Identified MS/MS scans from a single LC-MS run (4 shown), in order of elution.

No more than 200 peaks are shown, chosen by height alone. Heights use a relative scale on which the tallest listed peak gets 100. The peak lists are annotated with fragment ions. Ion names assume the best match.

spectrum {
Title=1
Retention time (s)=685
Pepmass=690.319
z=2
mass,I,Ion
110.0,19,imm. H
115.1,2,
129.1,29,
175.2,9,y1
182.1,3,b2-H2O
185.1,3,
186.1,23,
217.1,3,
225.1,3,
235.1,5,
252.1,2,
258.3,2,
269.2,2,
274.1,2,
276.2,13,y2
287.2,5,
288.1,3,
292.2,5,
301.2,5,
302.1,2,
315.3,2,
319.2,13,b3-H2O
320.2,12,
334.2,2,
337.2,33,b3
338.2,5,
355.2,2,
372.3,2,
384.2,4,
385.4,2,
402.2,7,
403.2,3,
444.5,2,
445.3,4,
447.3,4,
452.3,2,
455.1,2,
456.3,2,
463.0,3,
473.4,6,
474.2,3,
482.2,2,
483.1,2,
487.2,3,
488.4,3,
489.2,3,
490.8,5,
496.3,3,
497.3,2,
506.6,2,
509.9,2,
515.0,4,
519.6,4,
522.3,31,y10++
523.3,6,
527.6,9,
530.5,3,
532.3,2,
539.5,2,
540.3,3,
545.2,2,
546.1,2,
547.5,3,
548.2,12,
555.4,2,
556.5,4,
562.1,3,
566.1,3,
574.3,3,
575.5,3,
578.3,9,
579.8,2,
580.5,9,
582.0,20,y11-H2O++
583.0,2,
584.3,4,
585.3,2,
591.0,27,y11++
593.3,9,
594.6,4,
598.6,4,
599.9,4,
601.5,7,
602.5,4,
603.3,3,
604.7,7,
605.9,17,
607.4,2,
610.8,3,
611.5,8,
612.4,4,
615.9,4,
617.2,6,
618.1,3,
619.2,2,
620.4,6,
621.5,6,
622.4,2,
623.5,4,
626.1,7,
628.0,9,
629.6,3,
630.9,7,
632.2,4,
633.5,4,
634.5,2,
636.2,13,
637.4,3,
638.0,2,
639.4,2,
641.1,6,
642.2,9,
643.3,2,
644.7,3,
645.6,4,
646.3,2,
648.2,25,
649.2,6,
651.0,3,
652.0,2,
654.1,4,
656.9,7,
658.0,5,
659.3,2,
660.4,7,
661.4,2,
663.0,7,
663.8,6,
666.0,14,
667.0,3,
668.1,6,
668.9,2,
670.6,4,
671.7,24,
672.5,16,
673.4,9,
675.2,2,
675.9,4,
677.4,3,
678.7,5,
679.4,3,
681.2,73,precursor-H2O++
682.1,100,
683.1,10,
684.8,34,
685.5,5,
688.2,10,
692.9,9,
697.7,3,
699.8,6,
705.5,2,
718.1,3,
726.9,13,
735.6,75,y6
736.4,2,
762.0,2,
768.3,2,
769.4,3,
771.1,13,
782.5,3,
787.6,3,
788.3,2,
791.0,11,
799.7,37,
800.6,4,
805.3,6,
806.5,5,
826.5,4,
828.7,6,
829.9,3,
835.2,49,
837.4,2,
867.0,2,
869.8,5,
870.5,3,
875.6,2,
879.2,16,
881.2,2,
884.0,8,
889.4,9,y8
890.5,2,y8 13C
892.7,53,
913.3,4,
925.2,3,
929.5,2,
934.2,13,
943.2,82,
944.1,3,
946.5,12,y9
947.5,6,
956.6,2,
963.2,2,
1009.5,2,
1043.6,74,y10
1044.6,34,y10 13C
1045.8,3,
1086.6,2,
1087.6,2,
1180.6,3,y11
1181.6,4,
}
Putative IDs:
#1 QAHPGPGNSEETR: 0.99
From protein: Uncharacterized protein (TGME49_277710, S8ESZ0)
Protein's organism: Toxoplasma gondii
Order not fixed by the main ion series: Q1-A2, P6-G7, N8-E11

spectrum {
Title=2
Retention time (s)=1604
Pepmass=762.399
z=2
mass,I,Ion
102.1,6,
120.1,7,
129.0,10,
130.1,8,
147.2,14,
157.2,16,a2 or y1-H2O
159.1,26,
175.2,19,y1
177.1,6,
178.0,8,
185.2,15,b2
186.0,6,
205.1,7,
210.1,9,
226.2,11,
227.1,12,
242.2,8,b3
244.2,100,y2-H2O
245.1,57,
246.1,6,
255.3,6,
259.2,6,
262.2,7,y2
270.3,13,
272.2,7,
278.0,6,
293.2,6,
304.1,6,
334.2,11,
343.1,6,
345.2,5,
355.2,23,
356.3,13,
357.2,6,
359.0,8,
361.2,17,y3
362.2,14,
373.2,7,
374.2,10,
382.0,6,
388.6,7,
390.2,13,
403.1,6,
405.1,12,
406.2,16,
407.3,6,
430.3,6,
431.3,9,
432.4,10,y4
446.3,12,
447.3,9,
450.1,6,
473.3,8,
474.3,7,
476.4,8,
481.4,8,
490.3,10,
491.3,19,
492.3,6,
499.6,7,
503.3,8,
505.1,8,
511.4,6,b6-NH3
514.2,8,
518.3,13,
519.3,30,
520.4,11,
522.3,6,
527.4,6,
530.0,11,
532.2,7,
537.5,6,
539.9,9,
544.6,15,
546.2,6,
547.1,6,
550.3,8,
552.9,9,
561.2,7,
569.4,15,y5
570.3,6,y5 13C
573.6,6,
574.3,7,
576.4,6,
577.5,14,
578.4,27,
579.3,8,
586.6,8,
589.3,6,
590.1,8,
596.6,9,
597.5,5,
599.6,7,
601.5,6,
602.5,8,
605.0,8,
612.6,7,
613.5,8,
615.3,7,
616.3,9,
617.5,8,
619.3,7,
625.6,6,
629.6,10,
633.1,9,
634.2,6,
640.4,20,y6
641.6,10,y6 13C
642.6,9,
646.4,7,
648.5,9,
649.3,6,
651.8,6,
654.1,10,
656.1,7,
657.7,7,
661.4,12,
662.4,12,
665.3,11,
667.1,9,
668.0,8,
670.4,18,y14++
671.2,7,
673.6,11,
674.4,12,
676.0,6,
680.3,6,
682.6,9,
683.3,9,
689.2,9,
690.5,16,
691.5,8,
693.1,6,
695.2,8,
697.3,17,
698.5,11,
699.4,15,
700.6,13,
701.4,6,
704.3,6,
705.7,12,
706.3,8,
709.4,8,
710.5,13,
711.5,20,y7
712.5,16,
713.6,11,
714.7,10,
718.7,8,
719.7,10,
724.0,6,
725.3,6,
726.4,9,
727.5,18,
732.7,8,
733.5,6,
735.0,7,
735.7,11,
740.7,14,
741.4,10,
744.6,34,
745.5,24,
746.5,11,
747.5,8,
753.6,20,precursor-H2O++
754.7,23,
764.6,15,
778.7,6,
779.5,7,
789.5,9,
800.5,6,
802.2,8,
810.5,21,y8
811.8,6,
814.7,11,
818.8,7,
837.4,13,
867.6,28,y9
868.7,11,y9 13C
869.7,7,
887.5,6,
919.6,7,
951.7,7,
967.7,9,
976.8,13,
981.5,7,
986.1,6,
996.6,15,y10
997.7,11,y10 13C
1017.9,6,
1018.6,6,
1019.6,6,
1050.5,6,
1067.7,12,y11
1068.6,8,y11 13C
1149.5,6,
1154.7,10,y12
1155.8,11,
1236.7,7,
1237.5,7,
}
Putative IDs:
#1 LAGQSAEGVAAHAVSR: 0.99
From protein: Mitogen-activated protein kinase (TGME49_233010, S8GK09)
Protein's organism: Toxoplasma gondii
Order not fixed by the main ion series: L1-A2

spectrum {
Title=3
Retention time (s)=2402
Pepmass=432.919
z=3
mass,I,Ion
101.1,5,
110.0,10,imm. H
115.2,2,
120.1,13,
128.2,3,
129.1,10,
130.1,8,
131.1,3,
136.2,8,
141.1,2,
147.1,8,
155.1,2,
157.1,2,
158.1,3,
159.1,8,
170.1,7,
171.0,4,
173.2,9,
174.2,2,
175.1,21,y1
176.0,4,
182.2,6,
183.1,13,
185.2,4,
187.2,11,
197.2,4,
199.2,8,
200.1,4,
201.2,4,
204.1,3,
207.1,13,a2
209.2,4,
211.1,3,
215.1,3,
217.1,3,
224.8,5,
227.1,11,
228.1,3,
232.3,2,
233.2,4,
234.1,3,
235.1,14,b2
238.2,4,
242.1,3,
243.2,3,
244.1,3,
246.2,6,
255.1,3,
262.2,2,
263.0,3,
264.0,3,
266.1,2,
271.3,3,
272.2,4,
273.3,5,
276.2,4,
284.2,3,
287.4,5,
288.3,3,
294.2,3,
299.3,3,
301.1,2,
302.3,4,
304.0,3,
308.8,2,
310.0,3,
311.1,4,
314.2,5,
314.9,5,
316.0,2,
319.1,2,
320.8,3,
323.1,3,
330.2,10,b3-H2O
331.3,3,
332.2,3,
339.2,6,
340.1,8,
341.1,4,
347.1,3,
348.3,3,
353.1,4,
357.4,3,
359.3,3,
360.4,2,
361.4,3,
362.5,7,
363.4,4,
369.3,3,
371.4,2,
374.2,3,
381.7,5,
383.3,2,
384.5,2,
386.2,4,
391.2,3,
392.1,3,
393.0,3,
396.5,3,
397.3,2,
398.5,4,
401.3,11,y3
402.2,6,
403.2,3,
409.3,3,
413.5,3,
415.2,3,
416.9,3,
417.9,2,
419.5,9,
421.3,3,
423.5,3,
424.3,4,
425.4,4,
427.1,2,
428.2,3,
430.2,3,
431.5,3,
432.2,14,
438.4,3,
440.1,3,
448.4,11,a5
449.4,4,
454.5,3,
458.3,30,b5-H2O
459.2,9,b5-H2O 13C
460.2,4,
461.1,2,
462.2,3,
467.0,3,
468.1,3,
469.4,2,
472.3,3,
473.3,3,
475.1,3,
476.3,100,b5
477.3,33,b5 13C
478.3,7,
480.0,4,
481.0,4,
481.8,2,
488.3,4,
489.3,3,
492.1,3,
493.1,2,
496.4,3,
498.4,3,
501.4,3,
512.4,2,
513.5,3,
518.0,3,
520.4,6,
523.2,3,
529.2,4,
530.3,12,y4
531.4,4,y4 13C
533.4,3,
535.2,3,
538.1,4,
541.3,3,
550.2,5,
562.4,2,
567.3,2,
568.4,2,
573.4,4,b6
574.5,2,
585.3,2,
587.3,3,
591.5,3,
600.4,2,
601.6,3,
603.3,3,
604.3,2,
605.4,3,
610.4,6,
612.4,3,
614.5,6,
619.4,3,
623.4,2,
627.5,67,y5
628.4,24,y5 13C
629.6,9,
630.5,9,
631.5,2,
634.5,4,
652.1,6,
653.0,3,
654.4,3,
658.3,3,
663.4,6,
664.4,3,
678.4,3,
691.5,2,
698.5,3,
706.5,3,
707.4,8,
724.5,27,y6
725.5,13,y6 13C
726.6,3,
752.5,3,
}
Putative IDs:
#1 HPIAGPPPELIR: 0.99
From protein: non-specific serine/threonine protein kinase (CDPK6, S8EQY1)
Protein's organism: Toxoplasma gondii
Order not fixed by the main ion series: H1-P2, I3-G5

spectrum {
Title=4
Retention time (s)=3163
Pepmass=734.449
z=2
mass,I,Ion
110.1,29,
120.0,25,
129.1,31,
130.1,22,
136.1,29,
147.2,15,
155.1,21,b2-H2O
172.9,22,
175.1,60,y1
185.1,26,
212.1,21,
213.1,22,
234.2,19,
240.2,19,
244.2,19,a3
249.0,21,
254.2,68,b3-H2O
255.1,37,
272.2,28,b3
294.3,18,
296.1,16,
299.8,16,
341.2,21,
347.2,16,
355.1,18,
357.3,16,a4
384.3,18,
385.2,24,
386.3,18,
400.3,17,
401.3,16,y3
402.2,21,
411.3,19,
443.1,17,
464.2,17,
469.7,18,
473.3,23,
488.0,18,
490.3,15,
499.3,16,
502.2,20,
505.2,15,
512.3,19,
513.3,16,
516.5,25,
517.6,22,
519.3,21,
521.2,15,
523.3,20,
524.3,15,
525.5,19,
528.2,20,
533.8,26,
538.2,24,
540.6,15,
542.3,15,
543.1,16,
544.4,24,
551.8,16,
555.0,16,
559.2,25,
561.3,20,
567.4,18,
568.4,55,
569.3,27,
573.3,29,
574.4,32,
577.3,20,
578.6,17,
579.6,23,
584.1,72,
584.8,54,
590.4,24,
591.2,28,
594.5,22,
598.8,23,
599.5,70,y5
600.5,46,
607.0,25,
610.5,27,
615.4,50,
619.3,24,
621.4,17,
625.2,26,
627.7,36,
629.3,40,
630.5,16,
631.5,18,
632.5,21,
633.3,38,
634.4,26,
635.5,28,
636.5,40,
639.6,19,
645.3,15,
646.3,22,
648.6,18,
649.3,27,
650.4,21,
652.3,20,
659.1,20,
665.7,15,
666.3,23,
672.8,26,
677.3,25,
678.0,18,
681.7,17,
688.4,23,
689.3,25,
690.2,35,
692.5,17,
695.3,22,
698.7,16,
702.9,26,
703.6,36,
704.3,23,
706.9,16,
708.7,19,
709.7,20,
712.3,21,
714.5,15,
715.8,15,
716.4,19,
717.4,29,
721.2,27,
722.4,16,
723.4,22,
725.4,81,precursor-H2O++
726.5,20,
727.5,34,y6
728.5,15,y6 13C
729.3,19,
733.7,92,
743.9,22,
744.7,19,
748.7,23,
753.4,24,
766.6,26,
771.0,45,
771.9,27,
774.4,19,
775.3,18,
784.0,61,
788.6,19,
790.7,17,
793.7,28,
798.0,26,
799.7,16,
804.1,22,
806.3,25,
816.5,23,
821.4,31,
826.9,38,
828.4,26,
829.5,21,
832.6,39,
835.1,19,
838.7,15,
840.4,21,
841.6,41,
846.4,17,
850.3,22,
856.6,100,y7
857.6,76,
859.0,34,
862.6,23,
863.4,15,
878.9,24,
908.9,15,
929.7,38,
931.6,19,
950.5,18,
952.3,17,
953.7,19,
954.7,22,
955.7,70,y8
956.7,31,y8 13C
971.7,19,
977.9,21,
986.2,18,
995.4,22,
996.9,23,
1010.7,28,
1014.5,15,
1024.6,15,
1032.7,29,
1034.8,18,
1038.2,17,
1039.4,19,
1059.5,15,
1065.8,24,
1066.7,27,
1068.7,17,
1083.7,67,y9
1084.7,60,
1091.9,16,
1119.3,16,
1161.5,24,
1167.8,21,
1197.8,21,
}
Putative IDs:
#1 ATVIQVEKPTLLR: 0.99
From protein: Transmembrane protein (TGME49_204310, S8GDY9)
Protein's organism: Toxoplasma gondii
Order not fixed by the main ion series: A1-V3, P9-T10

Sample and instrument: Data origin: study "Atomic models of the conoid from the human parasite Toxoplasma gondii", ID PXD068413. This sample is of Toxoplasma gondii origin. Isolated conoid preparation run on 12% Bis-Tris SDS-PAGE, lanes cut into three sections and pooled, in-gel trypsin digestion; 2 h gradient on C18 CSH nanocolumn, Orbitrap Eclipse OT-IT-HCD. Proteolysis was carried out with trypsin. The mass spectrometer was Orbitrap Eclipse. Fragment m/z values are accurate only to about 0.5.